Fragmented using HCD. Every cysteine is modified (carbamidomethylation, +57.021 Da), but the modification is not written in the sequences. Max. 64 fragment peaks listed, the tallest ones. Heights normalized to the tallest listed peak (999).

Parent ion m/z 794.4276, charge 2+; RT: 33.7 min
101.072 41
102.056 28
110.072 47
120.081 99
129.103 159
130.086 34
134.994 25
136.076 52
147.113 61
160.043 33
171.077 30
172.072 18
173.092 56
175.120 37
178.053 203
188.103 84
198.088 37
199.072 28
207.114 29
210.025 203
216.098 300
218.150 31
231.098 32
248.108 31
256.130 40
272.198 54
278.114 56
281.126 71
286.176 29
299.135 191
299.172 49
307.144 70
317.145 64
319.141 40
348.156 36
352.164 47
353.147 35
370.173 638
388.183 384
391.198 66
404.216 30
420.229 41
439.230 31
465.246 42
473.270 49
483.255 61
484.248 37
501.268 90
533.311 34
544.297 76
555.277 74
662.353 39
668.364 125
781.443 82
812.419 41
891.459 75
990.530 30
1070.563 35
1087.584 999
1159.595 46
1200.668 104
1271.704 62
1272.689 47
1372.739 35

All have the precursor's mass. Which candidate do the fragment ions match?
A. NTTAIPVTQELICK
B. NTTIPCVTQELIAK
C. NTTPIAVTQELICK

A, peptide NTTAIPVTQELICK. Matching the b and y ions to the spectrum gives 15 for A, 6 for B and 11 for C.

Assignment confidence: 0.99
Marked peaks: y9 (1087.584), b4-H2O (370.173), b4 (388.183), b2 (216.098), b3-H2O (299.135), y1-H2O (129.103), internal PVTQEL (668.364), y10 (1200.668), b5 (501.268), a2 (188.103), y9++ (544.297), y7 (891.459), internal PVTQE (555.277), y2 (307.144), b3 (317.145), y11 (1271.704), y1 (147.113), b5-H2O (483.255), internal TA (173.092), a5 (473.270), Imm-Q (101.072), y3 (420.229), y5 (662.353), b2-H2O (198.088), y9-NH3 (1070.563), y1-NH3 (130.086), y4 (533.311), y8 (990.530), internal TAI (286.176), b2-NH3 (199.072), Imm-E (102.056)